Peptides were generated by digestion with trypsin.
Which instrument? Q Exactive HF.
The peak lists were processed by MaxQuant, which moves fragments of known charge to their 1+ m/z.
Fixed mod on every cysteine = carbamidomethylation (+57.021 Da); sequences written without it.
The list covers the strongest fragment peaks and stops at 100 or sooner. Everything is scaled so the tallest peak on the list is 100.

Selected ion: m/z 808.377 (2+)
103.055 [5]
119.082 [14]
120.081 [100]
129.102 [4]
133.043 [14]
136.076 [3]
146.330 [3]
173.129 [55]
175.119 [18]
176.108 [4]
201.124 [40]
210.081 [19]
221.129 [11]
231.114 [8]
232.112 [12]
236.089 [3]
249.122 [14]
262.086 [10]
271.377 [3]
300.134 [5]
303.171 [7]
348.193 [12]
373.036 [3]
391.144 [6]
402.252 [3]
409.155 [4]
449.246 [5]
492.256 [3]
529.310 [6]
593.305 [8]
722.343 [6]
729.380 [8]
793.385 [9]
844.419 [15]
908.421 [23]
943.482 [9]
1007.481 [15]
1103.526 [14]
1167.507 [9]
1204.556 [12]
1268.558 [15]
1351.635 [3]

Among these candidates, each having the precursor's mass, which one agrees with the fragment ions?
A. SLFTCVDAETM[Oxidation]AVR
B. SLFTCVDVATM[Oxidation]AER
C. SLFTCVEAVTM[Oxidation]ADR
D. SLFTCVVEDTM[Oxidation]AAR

Result: A, SLFTCVDAETM[Oxidation]AVR. Matched b and y ions per candidate: 12 for A, 9 for B, 8 for C and 8 for D.

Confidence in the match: 0.99
Fragment assignments:
  120.081 immonium F
  133.043 immonium C(cam)
  173.129 a2+
  175.119 y1+
  201.124 b2+
  221.129 internal-FT-CO
  231.114 internal-FT-H2O
  249.122 internal-FT
  262.086 internal-TC
  348.193 b3+
  391.144 internal-FTC-H2O
  409.155 internal-FTC
  449.246 b4+
  492.256 y4+
  529.310 y5-CH4SO+
  593.305 y5+
  722.343 y6+
  793.385 y7+
  844.419 y8-CH4SO+
  908.421 y8+
  943.482 y9-CH4SO+
  1007.481 y9+
  1167.507 y10+
  1204.556 y11-CH4SO+
  1268.558 y11+
  1351.635 y12-CH4SO+